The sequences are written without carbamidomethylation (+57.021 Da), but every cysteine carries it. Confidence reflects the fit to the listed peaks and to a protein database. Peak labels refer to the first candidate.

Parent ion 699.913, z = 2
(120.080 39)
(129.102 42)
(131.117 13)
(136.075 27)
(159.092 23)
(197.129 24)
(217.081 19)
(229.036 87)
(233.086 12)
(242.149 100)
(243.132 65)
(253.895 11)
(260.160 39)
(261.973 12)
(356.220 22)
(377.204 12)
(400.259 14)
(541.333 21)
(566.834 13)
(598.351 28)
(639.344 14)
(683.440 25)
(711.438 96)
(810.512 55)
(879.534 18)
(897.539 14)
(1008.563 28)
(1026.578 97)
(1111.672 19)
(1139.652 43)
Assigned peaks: [(260.160, "y2 +QL"), (541.333, "b5"), (598.351, "b6 +G"), (711.438, "b7 +I"), (356.220, "b7++"), (810.512, "b8 +V"), (897.539, "b9 +S"), (1026.578, "b10 +E"), (1139.652, "b11 +L"), (242.149, "y2-H2O"), (243.132, "y2-NH3"), (879.534, "b9-H2O"), (1008.563, "b10-H2O"), (683.440, "a7"), (1111.672, "a11"), (217.081, "int SE")]
Ranking:
#1 KADLLGIVSELQL: 99%
Modifications: none
Monoisotopic mass: 1397.8130 Da
Backbone bonds with an ion: 7 of 12
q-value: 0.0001
Order not fixed by the main ion series: K1-L5, Q12-L13

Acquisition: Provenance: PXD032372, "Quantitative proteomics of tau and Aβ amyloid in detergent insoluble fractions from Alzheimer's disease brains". The sample material stems from Homo sapiens. Protease for the digest: Lys-N. The instrument in this experiment was Orbitrap Eclipse; ions were fragmented by HCD.